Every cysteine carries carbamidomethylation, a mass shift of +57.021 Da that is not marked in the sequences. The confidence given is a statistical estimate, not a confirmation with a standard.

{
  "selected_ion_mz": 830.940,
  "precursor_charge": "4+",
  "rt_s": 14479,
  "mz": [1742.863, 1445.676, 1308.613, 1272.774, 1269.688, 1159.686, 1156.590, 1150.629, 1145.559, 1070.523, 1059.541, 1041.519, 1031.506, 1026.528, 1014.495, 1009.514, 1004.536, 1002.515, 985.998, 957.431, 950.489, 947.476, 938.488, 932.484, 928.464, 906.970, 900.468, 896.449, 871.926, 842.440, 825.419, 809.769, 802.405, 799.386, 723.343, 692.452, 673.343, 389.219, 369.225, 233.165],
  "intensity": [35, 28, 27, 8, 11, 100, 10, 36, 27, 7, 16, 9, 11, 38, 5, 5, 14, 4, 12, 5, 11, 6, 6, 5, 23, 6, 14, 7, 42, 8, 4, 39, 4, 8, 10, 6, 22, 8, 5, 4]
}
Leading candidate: IFAGVNAEKEPIPVLPTVHYNMGGIPTNWR (90%)
Chemical formula: C153H234N40O41S
Calculated monoisotopic mass: 3319.7176 Da
Share of listed intensity explained: 53%
Backbone bonds with an ion: 13 of 29
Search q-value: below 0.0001
Neutral mass: 3319.731 Da
Stretches of unproven order: I1-G4, V5-E8, K9-E10, P13-V14, P16-V18, G23-I25, P26-R30
Explained peaks:
233.17 a2
389.22 b4
673.34 y5
723.34 y12++
802.41 b8
871.93 y15++
900.47 y8
928.46 y16++
1014.50 y9-NH3
1026.53 y18++
1031.51 y9
1041.52 b10-H2O
1059.54 b10
1145.56 y10
1156.59 b11
1269.69 b12
1308.61 y11
1445.68 y12
1742.86 y15

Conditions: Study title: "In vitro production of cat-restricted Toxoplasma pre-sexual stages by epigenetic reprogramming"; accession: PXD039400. Species listed for the study: Homo sapiens and Toxoplasma gondii RH. Sample conditions: strain: RH AP2XII-1 mAID / AP2XI-2 mAID; material: infected human foreskin fibroblast cells; genotype: AP2XII-1 and AP2XI-2 conditional double knockdown (auxin-inducible degron); treatment: indole-3-acetic acid (AP2 depletion); time: 48 h; medium: DMEM with 10% fetal bovine serum. enzyme=trypsin. Acquisition instrument: Q Exactive HF.